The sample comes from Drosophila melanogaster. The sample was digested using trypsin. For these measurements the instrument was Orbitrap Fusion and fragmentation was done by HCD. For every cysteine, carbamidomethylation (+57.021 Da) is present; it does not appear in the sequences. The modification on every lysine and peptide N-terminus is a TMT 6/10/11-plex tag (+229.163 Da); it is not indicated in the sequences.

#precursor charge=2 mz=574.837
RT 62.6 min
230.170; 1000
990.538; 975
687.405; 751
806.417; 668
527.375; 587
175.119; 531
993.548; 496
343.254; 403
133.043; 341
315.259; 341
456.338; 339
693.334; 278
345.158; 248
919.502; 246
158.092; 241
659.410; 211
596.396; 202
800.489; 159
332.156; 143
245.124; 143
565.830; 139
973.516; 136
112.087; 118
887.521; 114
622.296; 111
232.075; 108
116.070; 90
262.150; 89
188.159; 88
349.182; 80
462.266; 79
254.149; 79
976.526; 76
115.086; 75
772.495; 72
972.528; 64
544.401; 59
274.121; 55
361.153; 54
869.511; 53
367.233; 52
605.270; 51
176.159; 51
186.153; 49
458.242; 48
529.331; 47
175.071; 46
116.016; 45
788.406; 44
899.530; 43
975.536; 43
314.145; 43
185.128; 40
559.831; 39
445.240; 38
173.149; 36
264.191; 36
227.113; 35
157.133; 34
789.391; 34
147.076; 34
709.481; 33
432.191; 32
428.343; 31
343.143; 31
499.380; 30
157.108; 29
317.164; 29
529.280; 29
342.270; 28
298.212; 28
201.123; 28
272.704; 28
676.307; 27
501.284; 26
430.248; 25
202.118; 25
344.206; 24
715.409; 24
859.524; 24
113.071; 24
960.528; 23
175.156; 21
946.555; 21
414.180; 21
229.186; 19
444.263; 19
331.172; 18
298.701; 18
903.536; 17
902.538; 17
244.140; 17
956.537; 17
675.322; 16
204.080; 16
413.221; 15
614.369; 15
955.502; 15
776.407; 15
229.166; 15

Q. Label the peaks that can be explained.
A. y1 175.119 | y2 262.150 | y3 349.182 | y4 462.266 | y5 622.296 | y6 693.334 | y7 806.417 | b1 343.254 | b2 456.338 | b3 527.375 | b4 687.405 | b5 800.489 | b6 887.521 | y1-H2O 157.108 | y1-NH3 158.092 | y2-H2O 244.140 | y2-NH3 245.124 | y3-H2O 331.172 | y3-NH3 332.156 | y4-NH3 445.240 | y5-NH3 605.270 | y6-H2O 675.322 | y6-NH3 676.307 | y7-H2O 788.406 | y7-NH3 789.391 | b6-H2O 869.511 | b7-H2O 956.537 | a1 315.259 | a2 428.343 | a3 499.380 | a4 659.410 | a5 772.495 | a6 859.524 | prec-H2O++ 565.830 | internal SS-CO 147.076 | internal LA-CO 157.133 | internal SS 175.071 | internal LA 185.128 | internal IS 201.123 | internal AC-CO 204.080 | internal AC 232.075 | internal CI 274.121 | internal CIS-H2O 343.143 | internal LAC 345.158 | internal CIS 361.153 | internal ACIS 432.191 | internal LACI 458.242 | R-NH3 immonium 112.087 | C(cam) immonium 133.043 | cleaved tag 230.170

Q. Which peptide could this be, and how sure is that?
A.
#1 ILACISSR - 99%

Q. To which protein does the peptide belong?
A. Small ribosomal subunit protein eS8 (RpS8, Q8MLY8), residues 173 to 180.

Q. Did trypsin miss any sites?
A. The peptide contains none.

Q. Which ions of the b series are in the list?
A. b1, b2, b3, b4, b5 and b6.